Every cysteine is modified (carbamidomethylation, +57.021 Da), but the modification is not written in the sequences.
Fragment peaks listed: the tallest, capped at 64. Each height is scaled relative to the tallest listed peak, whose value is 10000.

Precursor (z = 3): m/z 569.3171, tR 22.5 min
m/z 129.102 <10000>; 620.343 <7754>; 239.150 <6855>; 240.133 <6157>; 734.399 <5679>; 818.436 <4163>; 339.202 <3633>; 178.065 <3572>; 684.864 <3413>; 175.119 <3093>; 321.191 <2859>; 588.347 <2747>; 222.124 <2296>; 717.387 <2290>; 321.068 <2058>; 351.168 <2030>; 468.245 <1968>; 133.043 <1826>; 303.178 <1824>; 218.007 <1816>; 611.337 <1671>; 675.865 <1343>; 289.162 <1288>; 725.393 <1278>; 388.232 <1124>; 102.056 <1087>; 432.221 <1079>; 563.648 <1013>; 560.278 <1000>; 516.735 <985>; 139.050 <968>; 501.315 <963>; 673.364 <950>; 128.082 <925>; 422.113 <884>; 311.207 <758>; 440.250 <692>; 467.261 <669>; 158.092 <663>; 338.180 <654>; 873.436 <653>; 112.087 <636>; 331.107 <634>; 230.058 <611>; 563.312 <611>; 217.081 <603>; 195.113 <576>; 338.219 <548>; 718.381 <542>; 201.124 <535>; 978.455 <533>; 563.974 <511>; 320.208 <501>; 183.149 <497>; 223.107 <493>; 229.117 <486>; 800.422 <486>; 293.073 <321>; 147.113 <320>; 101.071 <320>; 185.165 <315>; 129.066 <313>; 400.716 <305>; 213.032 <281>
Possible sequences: unknown
Neutral mass: 1704.929 Da

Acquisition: Taxon: Homo sapiens. The sample: material: HDL from plasma; clinical group: hemodialysis, non-diabetic. The peptides result from digestion with trypsin. These spectra were measured on Q Exactive.